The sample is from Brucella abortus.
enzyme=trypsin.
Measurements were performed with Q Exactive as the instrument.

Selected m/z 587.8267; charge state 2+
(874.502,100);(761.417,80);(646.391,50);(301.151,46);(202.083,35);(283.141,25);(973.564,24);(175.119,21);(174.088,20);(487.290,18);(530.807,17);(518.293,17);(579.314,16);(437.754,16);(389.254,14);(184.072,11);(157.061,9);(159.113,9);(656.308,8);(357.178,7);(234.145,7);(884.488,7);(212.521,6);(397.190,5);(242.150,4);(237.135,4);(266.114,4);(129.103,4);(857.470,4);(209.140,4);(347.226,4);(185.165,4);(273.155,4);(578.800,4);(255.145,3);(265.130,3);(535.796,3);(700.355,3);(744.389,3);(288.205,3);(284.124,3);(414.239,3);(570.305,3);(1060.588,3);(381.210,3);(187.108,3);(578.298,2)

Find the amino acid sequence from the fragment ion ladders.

The precursor sits at m/z 587.8267 with charge 2+, so the neutral mass is 1173.639 Da.

We read the y series from the C-terminus, starting from water plus a proton (19.018):
y1 175.119: +156.101 = R
y2 288.205: +113.086 = L/I
y3 389.254: +101.049 = T
y4 518.293: +129.039 = E
y5 646.391: +128.098 = K
y6 761.417: +115.026 = D
y7 874.502: +113.085 = L/I
y8 973.564: +99.062 = V
y9 1060.588: +87.024 = S
From the end of the y ladder to the whole peptide (MH+): 114.06 = N

b ladder, starting at 1.007 for a proton, read from the N-terminus:
b2 202.083: +201.076 = perhaps N + S (order unknown)
b3 301.151: +99.068 = V
b4 414.239: +113.088 = L/I

The match is NSVIDKETIR (calculated mass 1173.635 Da). The mass differences alone cannot distinguish L from I.

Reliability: high, 99%
Fragment annotation:
  874.502 y(7)
  761.417 y(6)
  646.391 y(5)
  301.151 b(3)
  202.083 b(2)
  283.141 b(3)-H2O
  973.564 y(8)
  175.119 y(1)
  174.088 a(2)
  487.290 y(8)(2+)
  530.807 y(9)(2+)
  518.293 y(4)
  579.314 precursor-NH3(2+)
  437.754 y(7)(2+)
  389.254 y(3)
  184.072 b(2)-H2O
  159.113 internal-SV-CO
  857.470 y(7)-NH3
  273.155 a(3)
  744.389 y(6)-NH3
  288.205 y(2)
  284.124 b(3)-NH3
  414.239 b(4)
  1060.588 y(9)
  381.210 y(6)(2+)
  187.108 internal-SV